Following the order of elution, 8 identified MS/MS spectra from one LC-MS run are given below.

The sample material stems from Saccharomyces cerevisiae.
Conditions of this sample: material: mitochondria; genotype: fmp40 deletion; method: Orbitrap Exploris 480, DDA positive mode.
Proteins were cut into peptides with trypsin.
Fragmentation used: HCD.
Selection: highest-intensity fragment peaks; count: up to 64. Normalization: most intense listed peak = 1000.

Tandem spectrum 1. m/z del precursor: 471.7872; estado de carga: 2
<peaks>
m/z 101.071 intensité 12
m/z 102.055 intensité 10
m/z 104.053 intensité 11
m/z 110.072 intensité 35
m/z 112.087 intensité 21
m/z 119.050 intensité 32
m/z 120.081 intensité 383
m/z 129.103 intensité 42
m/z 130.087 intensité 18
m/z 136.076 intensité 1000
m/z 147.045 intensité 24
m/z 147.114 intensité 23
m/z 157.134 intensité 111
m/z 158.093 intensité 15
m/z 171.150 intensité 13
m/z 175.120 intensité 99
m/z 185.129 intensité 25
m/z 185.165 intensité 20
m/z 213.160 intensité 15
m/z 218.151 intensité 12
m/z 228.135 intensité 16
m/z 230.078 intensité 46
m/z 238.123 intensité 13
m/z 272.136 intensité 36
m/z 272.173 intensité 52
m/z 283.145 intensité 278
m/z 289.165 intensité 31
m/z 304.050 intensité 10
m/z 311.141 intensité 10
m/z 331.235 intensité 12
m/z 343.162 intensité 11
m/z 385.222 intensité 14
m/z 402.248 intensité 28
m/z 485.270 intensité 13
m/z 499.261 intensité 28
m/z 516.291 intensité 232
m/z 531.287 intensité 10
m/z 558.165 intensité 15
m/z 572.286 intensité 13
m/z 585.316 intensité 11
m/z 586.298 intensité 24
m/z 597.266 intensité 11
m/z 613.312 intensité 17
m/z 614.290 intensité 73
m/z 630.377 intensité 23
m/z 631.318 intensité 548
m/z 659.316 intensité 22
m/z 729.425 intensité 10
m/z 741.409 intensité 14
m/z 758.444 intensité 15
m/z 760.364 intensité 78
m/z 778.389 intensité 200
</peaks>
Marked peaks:
y1 +K 147.114
y2 +A 218.151
y3 +I 331.235
y6 +GEI 630.377
y7 +Q 758.444
b2 +AI 185.129
y1-H2O 129.103
y1-NH3 130.087
y7-NH3 741.409
a2 157.134
Imm-Q 101.071
Imm-E 102.055
What it could be:
- AIQGEIIAK: 90%
Bonds covered: 5 of 8; Protein's organism: Saccharomyces cerevisiae; Order not fixed by the main ion series: A1-I2, G4-I6

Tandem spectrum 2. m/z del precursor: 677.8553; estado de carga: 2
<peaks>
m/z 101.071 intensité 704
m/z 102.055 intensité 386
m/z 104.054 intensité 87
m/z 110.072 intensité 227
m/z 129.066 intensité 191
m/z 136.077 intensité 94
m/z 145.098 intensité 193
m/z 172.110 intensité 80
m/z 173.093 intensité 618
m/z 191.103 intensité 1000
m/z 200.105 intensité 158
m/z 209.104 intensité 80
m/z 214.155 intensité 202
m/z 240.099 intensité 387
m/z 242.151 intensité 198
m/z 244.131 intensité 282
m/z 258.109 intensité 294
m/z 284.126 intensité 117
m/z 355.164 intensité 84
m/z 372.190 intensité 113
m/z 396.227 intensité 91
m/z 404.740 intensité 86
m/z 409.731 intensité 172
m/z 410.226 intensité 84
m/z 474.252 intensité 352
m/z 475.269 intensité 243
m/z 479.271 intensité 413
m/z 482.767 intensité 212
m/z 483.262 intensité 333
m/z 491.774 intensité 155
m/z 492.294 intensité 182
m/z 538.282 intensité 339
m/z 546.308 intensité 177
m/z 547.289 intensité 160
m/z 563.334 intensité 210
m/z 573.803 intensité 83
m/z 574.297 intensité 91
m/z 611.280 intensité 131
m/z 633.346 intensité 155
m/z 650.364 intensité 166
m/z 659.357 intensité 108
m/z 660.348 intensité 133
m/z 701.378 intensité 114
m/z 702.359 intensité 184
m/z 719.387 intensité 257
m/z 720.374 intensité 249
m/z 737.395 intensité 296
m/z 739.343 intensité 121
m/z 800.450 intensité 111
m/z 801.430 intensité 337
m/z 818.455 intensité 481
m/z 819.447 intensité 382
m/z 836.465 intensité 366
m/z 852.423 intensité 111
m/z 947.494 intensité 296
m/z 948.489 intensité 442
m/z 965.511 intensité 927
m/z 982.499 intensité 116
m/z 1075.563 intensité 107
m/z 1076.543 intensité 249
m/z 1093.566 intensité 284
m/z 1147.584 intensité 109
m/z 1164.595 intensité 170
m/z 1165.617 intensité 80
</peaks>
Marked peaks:
y2 +TA 191.103
b2 +QL 242.151
b4 +IH 492.294
b5 +A 563.334
b6 +S 650.364
b7 +S 737.395
b8 +V 836.465
b9 +E 965.511
b9++ 483.262
b10 +Q 1093.566
b10++ 547.289
b11 +A 1164.595
y2-H2O 173.093
y3-H2O 244.131
y4-H2O 372.190
b4-NH3 475.269
b5-NH3 546.308
b6-NH3 633.346
b7-H2O 719.387
b7-NH3 720.374
b8-H2O 818.455
b8-NH3 819.447
b8-H2O++ 409.731
b8-NH3++ 410.226
b9-H2O 947.494
b9-NH3 948.489
b9-H2O++ 474.252
b10-H2O 1075.563
b10-NH3 1076.543
b10-H2O++ 538.282
b11-NH3 1147.584
b11-H2O++ 573.803
b11-NH3++ 574.297
a1 101.071
a2 214.155
internal QA-CO 172.110
internal QA 200.105
internal HA 209.104
internal EQ-H2O 240.099
internal EQ 258.109
Imm-E 102.055
Imm-H 110.072
What it could be:
- QLIHASSVEQATA: 99%
Bonds covered: 9 of 12; Protein's organism: Saccharomyces cerevisiae; Order not fixed by the main ion series: Q1-L2, I3-H4, T12-A13

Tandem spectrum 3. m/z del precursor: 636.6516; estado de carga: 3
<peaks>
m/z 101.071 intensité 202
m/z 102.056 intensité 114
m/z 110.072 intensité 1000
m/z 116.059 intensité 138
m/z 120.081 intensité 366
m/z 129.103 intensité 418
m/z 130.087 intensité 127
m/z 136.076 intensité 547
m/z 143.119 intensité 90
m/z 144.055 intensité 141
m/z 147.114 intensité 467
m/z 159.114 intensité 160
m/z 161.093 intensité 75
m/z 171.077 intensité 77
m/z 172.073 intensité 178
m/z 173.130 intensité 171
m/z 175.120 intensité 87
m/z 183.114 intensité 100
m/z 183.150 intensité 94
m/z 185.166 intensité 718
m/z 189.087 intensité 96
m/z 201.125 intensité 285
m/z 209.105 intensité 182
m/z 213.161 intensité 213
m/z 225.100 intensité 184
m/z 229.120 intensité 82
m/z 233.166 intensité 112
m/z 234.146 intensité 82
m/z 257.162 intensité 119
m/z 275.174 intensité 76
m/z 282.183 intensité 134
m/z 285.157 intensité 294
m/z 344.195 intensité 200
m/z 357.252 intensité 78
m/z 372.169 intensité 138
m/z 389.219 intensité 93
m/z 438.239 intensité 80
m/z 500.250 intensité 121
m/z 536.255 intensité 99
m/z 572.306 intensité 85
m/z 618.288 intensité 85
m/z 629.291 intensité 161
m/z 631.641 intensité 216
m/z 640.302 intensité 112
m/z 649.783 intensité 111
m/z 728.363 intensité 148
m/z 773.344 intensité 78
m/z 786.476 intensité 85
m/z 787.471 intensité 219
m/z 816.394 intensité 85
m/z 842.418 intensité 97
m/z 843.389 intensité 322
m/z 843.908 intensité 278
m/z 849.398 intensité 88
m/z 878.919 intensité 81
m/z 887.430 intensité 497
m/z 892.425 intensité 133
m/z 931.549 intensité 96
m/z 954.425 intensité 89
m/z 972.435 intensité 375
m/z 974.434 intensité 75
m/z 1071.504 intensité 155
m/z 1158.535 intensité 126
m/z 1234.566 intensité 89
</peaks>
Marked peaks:
y1 +K 147.114
y2 +Q 275.174
y3 +Y 438.239
y7 842.418
y11++ 649.783
b2 +VL 213.161
y1-H2O 129.103
y1-NH3 130.087
y2-H2O 257.162
y11-CH4SO 1234.566
a2 185.166
internal LGN 285.157
Imm-Q 101.071
Imm-H 110.072
Imm-Y 136.076
What it could be:
- VLGNLLM[+15.9949]DGHSSVMYQK: 85%
- anything else: 15%
Bonds covered: 6 of 16; Protein's organism: Saccharomyces cerevisiae; Order not fixed by the main ion series: V1-L2, G3-L6, M7-H10, S11-M14

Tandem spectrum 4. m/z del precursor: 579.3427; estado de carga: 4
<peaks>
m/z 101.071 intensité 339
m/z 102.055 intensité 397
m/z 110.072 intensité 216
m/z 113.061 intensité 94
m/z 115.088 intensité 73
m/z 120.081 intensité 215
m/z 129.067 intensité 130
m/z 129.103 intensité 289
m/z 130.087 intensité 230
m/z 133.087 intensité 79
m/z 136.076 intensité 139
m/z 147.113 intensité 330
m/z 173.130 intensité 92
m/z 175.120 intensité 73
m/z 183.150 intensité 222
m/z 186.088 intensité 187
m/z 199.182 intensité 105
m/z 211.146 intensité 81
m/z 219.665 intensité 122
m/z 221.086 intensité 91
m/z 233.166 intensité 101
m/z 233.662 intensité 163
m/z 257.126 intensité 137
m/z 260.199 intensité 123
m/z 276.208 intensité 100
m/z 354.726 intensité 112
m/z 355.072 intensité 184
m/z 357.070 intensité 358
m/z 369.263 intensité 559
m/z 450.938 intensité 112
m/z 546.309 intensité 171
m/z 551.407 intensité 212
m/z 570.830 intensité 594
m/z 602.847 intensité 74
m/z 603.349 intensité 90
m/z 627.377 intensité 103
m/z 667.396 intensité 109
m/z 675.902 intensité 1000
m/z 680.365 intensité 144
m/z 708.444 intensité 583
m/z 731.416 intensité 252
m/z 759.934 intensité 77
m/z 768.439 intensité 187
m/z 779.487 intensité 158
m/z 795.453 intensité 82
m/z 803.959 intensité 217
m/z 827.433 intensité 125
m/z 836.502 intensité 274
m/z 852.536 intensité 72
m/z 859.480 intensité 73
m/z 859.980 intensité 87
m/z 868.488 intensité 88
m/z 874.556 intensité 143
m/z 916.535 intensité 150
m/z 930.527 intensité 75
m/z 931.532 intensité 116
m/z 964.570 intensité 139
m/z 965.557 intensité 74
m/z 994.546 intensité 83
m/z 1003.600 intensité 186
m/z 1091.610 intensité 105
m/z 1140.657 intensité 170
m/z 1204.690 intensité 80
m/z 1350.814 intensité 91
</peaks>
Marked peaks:
y1 +K 147.113
y2 +I 260.199
y7 874.556
y8 +E 1003.600
y9 +H 1140.657
y9++ 570.830
y10++ +L 627.377
y11 +P 1350.814
y11++ 675.902
y11+++ 450.938
y13++ +GQ 768.439
y14++ +A 803.959
y15++ +E 868.488
b3 +VRI 369.263
b4++ +P 233.662
b6 +IE 708.444
b6++ 354.726
b7 +A 779.487
b8 +G 836.502
b9 +Q 964.570
y1-H2O 129.103
y1-NH3 130.087
y11-NH3++ 667.396
y12-NH3++ 731.416
y13-NH3++ 759.934
y14-NH3++ 795.453
y15-H2O++ 859.480
y15-NH3++ 859.980
internal AG 129.067
internal IP-CO 183.150
internal GQ 186.088
internal IP 211.146
internal AGQ 257.126
Imm-Q 101.071
Imm-E 102.055
Imm-H 110.072
Imm-F 120.081
What it could be:
- VRIPIEAGQPLHETRPFLIK: 99%
Bonds covered: 13 of 19; Protein's organism: Saccharomyces cerevisiae; Order not fixed by the main ion series: V1-I3, T14-L18

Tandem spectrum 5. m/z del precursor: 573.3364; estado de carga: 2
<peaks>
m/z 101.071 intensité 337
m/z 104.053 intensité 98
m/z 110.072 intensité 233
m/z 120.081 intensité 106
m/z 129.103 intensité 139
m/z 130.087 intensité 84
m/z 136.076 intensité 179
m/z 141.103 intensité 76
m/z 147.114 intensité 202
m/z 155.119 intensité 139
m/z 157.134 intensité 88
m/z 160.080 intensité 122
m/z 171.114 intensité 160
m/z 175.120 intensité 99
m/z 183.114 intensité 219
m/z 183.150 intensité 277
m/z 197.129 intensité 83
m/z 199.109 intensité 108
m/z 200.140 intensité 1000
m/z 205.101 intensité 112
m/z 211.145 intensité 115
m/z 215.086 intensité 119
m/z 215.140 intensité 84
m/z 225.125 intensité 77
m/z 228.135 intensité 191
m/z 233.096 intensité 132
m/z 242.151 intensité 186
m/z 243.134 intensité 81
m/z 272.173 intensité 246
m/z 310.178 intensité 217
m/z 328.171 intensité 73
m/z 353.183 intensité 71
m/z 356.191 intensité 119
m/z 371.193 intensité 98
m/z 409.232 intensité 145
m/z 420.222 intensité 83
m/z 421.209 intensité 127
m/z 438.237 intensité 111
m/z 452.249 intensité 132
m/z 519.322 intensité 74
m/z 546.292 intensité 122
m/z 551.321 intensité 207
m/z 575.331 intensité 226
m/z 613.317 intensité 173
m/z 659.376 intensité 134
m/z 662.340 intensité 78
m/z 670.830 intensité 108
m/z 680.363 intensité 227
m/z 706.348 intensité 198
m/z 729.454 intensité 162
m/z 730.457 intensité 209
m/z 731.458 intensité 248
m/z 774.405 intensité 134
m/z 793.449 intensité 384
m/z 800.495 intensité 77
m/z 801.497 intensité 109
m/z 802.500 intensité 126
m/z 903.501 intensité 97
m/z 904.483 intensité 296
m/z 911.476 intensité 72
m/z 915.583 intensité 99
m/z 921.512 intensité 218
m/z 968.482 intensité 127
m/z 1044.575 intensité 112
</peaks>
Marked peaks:
y1 +K 147.114
y5 519.322
y7 +PI 729.454
y8 +A 800.495
b2 +MT 233.096
y1-H2O 129.103
y1-NH3 130.087
b2-H2O 215.086
b3-H2O 328.171
a2 205.101
Imm-M 104.053
What it could be:
- MTIAPITGTIK: 90%
Bonds covered: 5 of 10; Protein's organism: Saccharomyces cerevisiae; Order not fixed by the main ion series: M1-T2, P5-I6, T7-I10

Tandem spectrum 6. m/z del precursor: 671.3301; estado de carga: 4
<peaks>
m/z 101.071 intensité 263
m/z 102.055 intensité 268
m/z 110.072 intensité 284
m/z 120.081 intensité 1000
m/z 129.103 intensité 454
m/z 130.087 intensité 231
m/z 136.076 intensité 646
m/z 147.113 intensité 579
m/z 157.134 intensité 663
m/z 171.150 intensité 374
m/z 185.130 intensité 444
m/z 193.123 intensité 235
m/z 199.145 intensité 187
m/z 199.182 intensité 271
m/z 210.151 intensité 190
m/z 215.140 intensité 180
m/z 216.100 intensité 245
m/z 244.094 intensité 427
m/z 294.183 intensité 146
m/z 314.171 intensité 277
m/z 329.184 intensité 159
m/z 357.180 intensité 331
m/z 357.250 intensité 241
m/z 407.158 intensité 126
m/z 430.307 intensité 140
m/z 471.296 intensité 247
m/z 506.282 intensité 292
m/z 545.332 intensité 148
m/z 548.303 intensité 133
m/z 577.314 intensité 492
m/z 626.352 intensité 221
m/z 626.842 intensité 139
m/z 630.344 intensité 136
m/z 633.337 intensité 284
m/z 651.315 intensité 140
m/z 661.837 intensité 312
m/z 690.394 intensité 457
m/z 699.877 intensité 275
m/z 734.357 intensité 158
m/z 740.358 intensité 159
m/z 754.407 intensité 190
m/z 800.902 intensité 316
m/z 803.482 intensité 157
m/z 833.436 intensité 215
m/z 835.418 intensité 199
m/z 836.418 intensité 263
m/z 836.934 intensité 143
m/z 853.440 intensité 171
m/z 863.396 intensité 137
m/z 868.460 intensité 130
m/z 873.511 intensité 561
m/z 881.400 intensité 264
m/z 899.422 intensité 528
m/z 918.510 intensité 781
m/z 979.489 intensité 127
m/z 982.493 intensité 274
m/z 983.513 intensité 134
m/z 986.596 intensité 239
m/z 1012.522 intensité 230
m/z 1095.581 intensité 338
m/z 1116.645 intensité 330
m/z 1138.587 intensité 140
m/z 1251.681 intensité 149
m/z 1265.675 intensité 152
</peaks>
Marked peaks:
y1 +K 147.113
y3 +PI 357.250
y10 1265.675
y10++ 633.337
y12++ +EI 754.407
b6 651.315
b8 +TE 881.400
y1-H2O 129.103
y1-NH3 130.087
b7-H2O 734.357
b8-H2O 863.396
Imm-Q 101.071
Imm-E 102.055
Imm-H 110.072
Imm-F 120.081
Imm-Y 136.076
What it could be:
- VEHGDLTEFM[+15.9949]EIYETQLHHPIK: 90%
Bonds covered: 6 of 21; Protein's organism: Saccharomyces cerevisiae; Order not fixed by the main ion series: V1-L6, T7-E8, F9-M10, E11-I12, Y13-H19, P20-I21

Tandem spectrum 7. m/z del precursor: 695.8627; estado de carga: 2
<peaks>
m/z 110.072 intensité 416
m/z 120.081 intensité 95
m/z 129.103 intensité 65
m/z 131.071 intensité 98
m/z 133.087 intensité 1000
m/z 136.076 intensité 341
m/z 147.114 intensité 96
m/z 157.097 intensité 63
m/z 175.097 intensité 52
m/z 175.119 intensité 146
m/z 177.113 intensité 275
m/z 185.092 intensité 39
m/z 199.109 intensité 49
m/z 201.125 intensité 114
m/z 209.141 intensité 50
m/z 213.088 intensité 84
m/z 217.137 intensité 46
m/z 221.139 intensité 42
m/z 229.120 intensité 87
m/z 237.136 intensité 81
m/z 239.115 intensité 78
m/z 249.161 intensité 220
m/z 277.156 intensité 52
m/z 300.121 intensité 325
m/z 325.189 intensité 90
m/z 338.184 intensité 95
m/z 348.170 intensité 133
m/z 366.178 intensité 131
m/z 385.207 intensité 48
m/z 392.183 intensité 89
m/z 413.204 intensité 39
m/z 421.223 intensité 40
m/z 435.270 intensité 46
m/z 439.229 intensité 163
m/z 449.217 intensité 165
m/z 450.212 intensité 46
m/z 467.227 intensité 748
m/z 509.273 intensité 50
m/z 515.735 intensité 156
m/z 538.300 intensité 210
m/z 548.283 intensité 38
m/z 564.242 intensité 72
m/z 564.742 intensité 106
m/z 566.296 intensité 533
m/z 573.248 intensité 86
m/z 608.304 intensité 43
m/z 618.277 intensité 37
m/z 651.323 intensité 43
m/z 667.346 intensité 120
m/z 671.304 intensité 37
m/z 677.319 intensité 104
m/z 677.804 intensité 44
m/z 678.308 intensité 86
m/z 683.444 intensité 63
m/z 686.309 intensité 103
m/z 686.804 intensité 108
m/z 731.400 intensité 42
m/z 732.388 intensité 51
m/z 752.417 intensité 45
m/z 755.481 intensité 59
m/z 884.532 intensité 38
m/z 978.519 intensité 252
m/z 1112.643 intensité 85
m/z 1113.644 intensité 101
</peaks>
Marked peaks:
y1 +K 147.114
y6 752.417
y8 +PE 978.519
b2 +SP 185.092
b3 +D 300.121
b4 +L 413.204
y1-H2O 129.103
a2 157.097
a4 385.207
Imm-Y 136.076
What it could be:
- SPDLPEYLDTIK: 90%
Bonds covered: 5 of 11; Protein's organism: Saccharomyces cerevisiae; Order not fixed by the main ion series: S1-P2, P5-E6, Y7-I11

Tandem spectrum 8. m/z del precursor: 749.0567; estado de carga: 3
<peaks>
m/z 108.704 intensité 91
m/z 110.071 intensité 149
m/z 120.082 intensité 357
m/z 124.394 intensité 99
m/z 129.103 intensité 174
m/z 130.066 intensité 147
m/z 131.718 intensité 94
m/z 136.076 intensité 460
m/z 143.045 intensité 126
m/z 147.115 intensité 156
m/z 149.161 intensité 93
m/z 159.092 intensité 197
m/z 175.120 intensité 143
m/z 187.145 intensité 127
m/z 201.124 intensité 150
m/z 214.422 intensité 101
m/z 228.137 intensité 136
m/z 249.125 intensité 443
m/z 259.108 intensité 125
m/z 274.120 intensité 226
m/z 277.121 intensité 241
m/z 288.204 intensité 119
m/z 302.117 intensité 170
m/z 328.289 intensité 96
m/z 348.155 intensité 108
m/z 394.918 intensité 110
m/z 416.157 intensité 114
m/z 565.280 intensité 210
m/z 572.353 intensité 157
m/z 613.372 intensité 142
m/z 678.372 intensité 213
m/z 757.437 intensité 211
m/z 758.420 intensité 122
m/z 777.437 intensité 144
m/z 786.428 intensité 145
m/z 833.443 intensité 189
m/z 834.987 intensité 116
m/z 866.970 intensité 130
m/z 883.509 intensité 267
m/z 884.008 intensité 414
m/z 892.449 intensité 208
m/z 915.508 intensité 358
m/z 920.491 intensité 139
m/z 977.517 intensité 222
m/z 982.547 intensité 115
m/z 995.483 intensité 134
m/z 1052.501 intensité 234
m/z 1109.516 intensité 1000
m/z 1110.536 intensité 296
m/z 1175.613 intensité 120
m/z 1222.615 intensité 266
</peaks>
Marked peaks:
y1 +R 175.120
y2 +L 288.204
y5 +PVE 613.372
y15++ 866.970
y16++ +P 915.508
b2 +DW 302.117
b3 +N 416.157
y16-CH4SO++ 883.509
a2 274.120
Imm-H 110.071
Imm-W 159.092
y16-CH4SO++ 13C 884.008
What it could be:
- DWNPPLGLLHM[+15.9949]ENVPVELR: 90%
Bonds covered: 6 of 18; Protein's organism: Saccharomyces cerevisiae; Order not fixed by the main ion series: D1-W2, P5-V14, P15-E17